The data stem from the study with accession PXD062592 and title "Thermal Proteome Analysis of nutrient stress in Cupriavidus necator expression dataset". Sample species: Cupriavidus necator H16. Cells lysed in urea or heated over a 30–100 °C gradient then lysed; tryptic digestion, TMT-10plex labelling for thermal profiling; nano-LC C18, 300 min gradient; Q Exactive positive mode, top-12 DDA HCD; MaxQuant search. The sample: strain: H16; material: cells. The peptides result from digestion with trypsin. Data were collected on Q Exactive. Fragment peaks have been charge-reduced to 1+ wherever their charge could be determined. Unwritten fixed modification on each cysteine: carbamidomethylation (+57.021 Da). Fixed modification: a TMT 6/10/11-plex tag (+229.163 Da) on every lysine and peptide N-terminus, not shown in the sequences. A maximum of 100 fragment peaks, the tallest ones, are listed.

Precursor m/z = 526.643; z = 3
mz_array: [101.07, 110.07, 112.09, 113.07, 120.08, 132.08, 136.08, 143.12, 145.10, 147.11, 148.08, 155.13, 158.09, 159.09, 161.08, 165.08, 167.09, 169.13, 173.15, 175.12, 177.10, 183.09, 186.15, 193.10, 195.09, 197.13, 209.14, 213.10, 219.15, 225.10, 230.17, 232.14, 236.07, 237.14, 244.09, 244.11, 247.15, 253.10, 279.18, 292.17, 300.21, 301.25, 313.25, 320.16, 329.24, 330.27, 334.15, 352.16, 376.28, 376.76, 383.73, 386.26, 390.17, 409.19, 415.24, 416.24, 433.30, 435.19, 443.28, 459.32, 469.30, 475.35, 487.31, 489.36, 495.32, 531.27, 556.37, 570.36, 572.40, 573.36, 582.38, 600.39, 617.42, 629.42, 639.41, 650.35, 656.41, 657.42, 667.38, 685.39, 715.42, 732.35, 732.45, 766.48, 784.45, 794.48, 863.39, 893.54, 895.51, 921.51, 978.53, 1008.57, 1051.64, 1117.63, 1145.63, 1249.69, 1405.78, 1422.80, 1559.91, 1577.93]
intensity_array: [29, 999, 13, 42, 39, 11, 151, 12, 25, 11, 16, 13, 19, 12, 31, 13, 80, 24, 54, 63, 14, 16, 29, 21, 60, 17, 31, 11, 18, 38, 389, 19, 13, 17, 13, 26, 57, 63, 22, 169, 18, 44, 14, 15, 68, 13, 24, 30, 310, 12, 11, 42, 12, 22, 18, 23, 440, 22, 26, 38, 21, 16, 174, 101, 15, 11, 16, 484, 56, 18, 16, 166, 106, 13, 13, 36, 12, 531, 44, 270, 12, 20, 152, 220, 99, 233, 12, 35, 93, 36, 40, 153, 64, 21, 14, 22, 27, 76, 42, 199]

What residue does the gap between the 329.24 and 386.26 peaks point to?
The residue matching the gap of 57.02 is glycine (G), residue mass 57.02.

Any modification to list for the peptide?
No modifications to list.

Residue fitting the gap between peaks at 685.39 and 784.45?
The spacing comes out at 99.06. That corresponds to valine (V), residue mass 99.07.

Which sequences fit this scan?
VGTIGHVDHGK (prob. 99%)

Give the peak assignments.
{"imm. H": 110.07, "b5": 657.42, "y3": 570.36, "y2": 433.30, "intact tag": 230.17, "y1": 376.28, "y4": 685.39, "b6": 794.48, "a6": 766.48, "precursor": 1577.93, "b3": 487.31, "b4": 600.39, "b8": 1008.57, "y5": 784.45, "int. GH-CO": 167.09, "b1": 329.24, "int. DH": 253.10, "int. GH": 195.09, "a4": 572.40, "y4-H2O": 667.38, "a1": 301.25, "b2": 386.26, "y7": 978.53, "int. DH-CO": 225.10, "a3": 459.32, "y6": 921.51, "b7": 893.54, "int. HV-CO": 209.14, "int. HVD": 352.16, "y10": 1249.69, "int. GHVD": 409.19, "b3-H2O": 469.30, "a9": 1117.63, "int. HV": 237.14, "b4-H2O": 582.38, "b9": 1145.63, "b5-H2O": 639.41, "a5": 629.42, "y5-H2O++": 383.73}

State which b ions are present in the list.
b1, b2, b3, b4, b5, b6, b7, b8 and b9.

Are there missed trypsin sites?
Missed sites: 0.

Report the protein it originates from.
Elongation factor Tu (tuf1, Q0K5Z9), residues 15 to 25.

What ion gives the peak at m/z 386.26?
m/z 386.26, ion b2, the first 2 residues (VG), charge 1+.